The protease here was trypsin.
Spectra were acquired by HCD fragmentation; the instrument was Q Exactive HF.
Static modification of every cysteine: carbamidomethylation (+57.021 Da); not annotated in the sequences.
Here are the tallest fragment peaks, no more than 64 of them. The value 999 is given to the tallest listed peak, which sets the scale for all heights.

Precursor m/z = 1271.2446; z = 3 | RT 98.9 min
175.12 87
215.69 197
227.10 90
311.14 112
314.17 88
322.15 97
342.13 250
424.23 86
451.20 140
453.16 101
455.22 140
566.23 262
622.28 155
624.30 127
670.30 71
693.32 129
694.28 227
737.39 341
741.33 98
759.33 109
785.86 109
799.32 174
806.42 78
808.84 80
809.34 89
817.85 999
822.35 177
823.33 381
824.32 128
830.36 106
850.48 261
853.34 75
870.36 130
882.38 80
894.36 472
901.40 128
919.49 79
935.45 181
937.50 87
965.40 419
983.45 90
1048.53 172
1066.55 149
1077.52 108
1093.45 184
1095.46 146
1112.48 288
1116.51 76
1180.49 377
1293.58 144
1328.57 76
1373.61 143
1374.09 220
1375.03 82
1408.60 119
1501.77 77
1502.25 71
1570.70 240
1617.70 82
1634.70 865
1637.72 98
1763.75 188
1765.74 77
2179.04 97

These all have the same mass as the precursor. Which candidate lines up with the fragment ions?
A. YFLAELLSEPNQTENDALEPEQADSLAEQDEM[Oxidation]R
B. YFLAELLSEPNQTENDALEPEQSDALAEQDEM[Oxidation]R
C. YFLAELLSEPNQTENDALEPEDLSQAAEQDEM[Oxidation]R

The answer is C. b and y ions with a match: 20 for A, 20 for B and 23 for C.

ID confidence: firm
Marked peaks: y1 at 175.12, int EP at 227.10, b2 at 311.14, int LAE at 314.17, y2 at 322.15, int PED at 342.13, b3 at 424.23, y3 at 451.20, int PEDL at 455.22, y4 at 566.23, b5 at 624.30, int PEDLSQ at 670.30, y5 at 694.28, b6 at 737.39, y6-CH4SO at 759.33, y14-CH4SO²⁺ at 785.86, y14-H2O²⁺ at 808.84, y14-NH3²⁺ at 809.34, y14²⁺ at 817.85, y6 at 823.33, y7-CH4SO at 830.36, b7 at 850.48, y15²⁺ at 882.38, y7 at 894.36, y8-CH4SO at 901.40, b8-H2O at 919.49, b8 at 937.50, y8 at 965.40, b9-H2O at 1048.53, b9 at 1066.55, y9 at 1093.45, y10 at 1180.49, y11 at 1293.58, y12 at 1408.60, y14-CH4SO at 1570.70, y14 at 1634.70, y15 at 1763.75